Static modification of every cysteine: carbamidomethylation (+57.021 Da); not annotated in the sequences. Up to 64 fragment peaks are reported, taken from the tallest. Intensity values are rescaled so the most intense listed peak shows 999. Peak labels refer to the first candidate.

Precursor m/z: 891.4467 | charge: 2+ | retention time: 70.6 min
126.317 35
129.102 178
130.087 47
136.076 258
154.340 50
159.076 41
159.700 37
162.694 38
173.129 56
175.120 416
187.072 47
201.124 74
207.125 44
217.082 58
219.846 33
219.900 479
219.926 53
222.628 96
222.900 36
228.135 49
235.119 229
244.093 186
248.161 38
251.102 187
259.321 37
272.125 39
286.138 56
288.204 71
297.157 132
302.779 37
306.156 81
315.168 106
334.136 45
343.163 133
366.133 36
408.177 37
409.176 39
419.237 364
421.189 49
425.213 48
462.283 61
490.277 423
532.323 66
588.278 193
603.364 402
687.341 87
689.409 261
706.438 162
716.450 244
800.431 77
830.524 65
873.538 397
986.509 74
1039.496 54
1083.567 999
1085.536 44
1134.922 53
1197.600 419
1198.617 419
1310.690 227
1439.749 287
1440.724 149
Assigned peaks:
136.076 imm Y
159.076 a2
175.120 y1
187.072 b2
244.093 b3
272.125 int. DGV
286.138 int. GVE
315.168 a4
343.163 b4
425.213 y3
588.278 y4
687.341 y5
800.431 y6
986.509 y7
1083.567 y8
1197.600 y9
1310.690 y10
1439.749 y11
Likeliest peptide: ADGVELNPWLVYYSR
Reliability: secure
PTMs: none | Chemical formula: C83H120N20O24 | Share of listed intensity explained: 40% | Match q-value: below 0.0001 | Neutral mass: 1780.879 Da

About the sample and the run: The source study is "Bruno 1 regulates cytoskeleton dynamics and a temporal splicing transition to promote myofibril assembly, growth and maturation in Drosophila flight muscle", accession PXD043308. This sample is of Drosophila melanogaster origin. Experimental condition: material: flight muscle. Digestion of the proteins employed trypsin. The fragmentation method was HCD, and the measurements were made on Q Exactive HF.